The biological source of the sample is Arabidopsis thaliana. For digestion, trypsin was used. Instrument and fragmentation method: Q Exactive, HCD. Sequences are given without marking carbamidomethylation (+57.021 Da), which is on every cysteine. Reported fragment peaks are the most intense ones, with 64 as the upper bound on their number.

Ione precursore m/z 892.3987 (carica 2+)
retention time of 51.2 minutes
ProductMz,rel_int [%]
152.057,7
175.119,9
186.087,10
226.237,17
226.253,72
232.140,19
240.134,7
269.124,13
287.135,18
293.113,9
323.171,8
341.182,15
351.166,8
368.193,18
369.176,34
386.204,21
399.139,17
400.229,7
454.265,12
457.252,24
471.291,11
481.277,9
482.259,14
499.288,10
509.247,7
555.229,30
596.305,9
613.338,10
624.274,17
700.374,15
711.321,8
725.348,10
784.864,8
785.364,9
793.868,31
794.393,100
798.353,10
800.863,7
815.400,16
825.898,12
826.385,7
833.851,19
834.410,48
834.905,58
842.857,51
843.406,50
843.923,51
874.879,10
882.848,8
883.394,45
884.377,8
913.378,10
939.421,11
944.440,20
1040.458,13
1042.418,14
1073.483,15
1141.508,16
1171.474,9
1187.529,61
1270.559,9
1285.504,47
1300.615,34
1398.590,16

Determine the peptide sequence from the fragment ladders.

The precursor ion (m/z 892.3987, charge 2+) has a neutral mass of 1782.783 Da.

y ladder, starting at 19.018 for water plus a proton, read from the C-terminus:
y1 175.119: +156.101 = R
y2 232.140: +57.021 = G
y3 399.139: +166.999 = S(+79.97)
y? 555.229: +156.090 = a gap (could be R, or G + V, in either order)
y? 711.321: +156.092 = a gap (could be R, or G + V, in either order)
y? 798.353: +87.032 = S
y? 913.378: +115.025 = D
y? 1042.418: +129.040 = E
y? 1171.474: +129.056 = E
y? 1285.504: +114.030 = N
y? 1398.590: +113.086 = L/I
Subtracting the last y ion from MH+: 385.20 = unidentified residues

b ladder, starting at 1.007 for a proton, read from the N-terminus:
b2 186.087: +185.080 = a gap (could be A + N, or G + Q, in either order)
b3 287.135: +101.048 = T
b4 386.204: +99.069 = V
b5 499.288: +113.084 = L/I
b6 613.338: +114.050 = N
b? 1073.483: +460.145 = unidentified residues

Reading, N- to C-terminus: <185.080>TVLNEEDS<156.092><156.090>S[+79.9663]GR (unresolved stretches are given as masses). Leu and Ile weigh the same, so both are written L.

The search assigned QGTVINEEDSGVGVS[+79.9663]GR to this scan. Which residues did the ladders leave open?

185.080 = QG (calculated 185.080)
156.092 = GV (calculated 156.090)
156.090 = GV (calculated 156.090)
Peptide mass: 1782.779 Da (calculated).

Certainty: very high, 99%
What each peak is: 175.12: y1 | 186.09: b2 | 232.14: y2 | 269.12: b3-H2O | 287.14: b3 | 368.19: b4-H2O | 369.18: b4-NH3 | 386.20: b4 | 399.14: y3 | 400.23: y4-H3PO4 | 457.25: y5-H3PO4 | 471.29: a5 | 481.28: b5-H2O | 482.26: b5-NH3 | 499.29: b5 | 555.23: y5 | 596.31: b6-NH3 | 613.34: b6 | 700.37: y8-H3PO4 | 711.32: y7 | 725.35: b7-NH3 | 798.35: y8 | 815.40: y9-H3PO4 | 843.41: precursor-H3PO4^2 | 883.39: precursor-H2O^2 | 913.38: y9 | 944.44: y10-H3PO4 | 1042.42: y10 | 1073.48: b10 | 1171.47: y11 | 1187.53: y12-H3PO4 | 1285.50: y12 | 1300.62: y13-H3PO4 | 1398.59: y13